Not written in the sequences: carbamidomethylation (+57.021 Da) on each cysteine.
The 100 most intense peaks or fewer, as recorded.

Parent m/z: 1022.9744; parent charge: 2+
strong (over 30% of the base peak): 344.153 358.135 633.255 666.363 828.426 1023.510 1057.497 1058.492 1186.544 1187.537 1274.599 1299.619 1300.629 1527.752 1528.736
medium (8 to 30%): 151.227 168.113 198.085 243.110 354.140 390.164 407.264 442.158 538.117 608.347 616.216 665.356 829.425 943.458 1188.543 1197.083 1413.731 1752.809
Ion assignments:
407.264	y3
608.347	y5
665.356	y6
828.426	y7
943.458	y8
1057.497	y9
1186.544	y10
1299.619	y11
1527.752	y13
390.164	b4
633.255	b6
1752.809	y15-NH3
616.216	b6-NH3
243.110	int NQ
358.135	int NQD
829.425	y7 13C
1058.492	y9 13C
1187.537	y10 13C
1188.543	y10 13C2
1300.629	y11 13C
Candidate: SSTNQDILENDYGNSFLK
Reliability: 0.99
Alternatives: none
Modifications: none
Calculated monoisotopic mass: 2043.9385 Da
Precursor error: -2.1 ppm
Cleavages seen: 11 of 17
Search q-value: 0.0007
Measured neutral mass: 2043.934 Da

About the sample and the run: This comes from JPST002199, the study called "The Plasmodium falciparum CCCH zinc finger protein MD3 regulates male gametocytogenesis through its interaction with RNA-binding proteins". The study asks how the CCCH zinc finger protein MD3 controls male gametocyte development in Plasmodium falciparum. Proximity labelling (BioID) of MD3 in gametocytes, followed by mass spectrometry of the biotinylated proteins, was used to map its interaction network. Sample details: organism: Plasmodium falciparum. For digestion, trypsin was used. The peptide ions were fragmented by HCD.